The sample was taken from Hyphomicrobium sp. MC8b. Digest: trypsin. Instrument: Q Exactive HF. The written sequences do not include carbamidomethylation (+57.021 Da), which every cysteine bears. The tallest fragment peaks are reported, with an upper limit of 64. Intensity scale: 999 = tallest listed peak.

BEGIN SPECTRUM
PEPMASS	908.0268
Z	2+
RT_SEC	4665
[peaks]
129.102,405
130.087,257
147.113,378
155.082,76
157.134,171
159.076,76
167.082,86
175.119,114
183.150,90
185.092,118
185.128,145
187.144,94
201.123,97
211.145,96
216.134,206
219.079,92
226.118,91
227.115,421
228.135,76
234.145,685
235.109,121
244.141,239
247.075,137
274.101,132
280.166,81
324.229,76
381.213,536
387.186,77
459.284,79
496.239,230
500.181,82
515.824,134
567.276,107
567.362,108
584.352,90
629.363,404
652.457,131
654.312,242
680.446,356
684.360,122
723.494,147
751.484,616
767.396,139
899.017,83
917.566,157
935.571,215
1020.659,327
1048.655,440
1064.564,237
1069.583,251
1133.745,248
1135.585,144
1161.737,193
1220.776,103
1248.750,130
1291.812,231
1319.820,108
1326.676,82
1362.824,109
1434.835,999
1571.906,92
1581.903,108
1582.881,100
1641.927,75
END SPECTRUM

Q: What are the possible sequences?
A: SRPLLIAPSILSADFSK
Probability correct: 0.99
Next best: none

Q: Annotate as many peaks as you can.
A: 129.102: y1-H2O, 130.087: y1-NH3, 147.113: y1, 157.134: int IA-CO, 159.076: int SA, 167.082: int PS-H2O, 183.150: int PL-CO, 185.092: int PS, 185.128: int IA, 201.123: int SI, 211.145: int PL, 216.134: y2-H2O, 227.115: b2-NH3, 234.145: y2, 235.109: int FS, 244.141: b2, 274.101: int SAD, 324.229: int PLL, 381.213: y3, 387.186: int LSAD, 459.284: b9-H2O 2+, 496.239: y4, 515.824: b10-H2O 2+, 567.276: y5, 567.362: b5, 654.312: y6, 680.446: b6, 751.484: b7, 767.396: y7, 899.017: prec-H2O 2+, 917.566: b9-H2O, 935.571: b9, 1020.659: a10, 1048.655: b10, 1064.564: y10, 1133.745: a11, 1161.737: b11, 1434.835: b14, 1571.906: y15, 1581.903: b15

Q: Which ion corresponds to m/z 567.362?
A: You are looking at b5 at m/z 567.362, which corresponds to the first 5 residues (SRPLL), charge 1+.

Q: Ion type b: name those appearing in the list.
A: b2, b5, b6, b7, b9, b10, b11, b14 and b15.

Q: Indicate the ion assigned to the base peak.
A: The peak at m/z 1434.835 is the ion b14, which here means the first 14 residues (SRPLLIAPSILSAD), charge 1+.